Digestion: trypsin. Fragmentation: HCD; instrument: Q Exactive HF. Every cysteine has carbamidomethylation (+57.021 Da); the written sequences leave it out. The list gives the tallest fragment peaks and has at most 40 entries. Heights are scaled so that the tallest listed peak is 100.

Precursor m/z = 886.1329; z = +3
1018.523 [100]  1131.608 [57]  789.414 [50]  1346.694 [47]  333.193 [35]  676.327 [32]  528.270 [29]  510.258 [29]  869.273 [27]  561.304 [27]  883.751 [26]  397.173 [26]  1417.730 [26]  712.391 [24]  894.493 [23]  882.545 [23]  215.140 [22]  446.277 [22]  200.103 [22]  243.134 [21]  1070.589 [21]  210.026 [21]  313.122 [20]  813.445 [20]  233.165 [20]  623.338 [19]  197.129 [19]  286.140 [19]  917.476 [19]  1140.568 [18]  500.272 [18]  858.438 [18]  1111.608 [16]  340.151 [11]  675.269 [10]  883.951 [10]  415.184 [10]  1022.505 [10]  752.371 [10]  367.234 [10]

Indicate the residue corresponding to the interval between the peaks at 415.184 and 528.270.
The difference is 113.086, which corresponds to leucine or isoleucine (L/I), residue mass 113.084.

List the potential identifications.
ELDGLLATVQAQASQITQIDDLWK [firm, 99%]

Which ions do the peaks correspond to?
y2 +WK: 333.193
y3 +L: 446.277
y4 +D: 561.304
y5 +D: 676.327
y6 +I: 789.414
y7 +Q: 917.476
y8 +T: 1018.523
y9 +I: 1131.608
y11 +SQ: 1346.694
y12 +A: 1417.730
b2 +EL: 243.134
b4 +DG: 415.184
b5 +L: 528.270
b7 +LA: 712.391
b8 +T: 813.445
b11 +VQA: 1111.608
b3-H2O: 340.151
b4-H2O: 397.173
b5-H2O: 510.258
b6-H2O: 623.338
b9-H2O: 894.493
a2: 215.140
a5: 500.272
int QA: 200.103
int LDG: 286.140

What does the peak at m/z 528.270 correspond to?
mz=528.270; ion=b5; description=the first 5 residues (ELDGL), charge 1+

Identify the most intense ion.
Assignment for m/z 1018.523: y8, i.e. the last 8 residues (TQIDDLWK), charge 1+.

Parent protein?
Fluorescence recovery protein (frp, P74103), residues 28 to 51.